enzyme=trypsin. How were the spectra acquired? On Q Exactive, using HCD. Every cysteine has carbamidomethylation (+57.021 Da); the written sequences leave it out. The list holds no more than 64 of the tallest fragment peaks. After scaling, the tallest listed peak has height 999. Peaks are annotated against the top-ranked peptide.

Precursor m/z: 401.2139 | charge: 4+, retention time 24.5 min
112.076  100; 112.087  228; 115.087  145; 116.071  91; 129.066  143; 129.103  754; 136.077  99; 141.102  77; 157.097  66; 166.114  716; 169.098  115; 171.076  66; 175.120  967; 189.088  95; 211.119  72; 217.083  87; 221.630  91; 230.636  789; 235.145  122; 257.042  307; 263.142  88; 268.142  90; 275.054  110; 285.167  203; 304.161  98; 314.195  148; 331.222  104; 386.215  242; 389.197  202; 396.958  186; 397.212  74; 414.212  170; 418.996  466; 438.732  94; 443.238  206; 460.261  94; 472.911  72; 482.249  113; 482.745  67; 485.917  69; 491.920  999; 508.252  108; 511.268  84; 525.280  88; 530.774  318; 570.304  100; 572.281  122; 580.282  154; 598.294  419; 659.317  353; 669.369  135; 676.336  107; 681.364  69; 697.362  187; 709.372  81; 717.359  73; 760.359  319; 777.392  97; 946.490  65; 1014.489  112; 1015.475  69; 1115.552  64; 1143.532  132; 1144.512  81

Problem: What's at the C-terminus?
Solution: R (arginine).

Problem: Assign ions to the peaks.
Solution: immonium R-NH3 at 112.087, y2²⁺ at 166.114, y1 at 175.120, y3-H2O²⁺ at 221.630, y3²⁺ at 230.636, b4-NH3²⁺ at 263.142, y2-NH3 at 314.195, y2 at 331.222, p-NH3⁴⁺ at 396.958, p-NH3⁴⁺+i at 397.212, internal QWV at 414.212, b3 at 443.238, y3 at 460.261, y11³⁺ at 491.920, b4-NH3 at 525.280, y8²⁺ at 530.774, y4-NH3 at 572.281, y5 at 717.359

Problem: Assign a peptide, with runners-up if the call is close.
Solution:
- KQWVTELQEERR - 0.99

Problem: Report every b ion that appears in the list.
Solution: b3.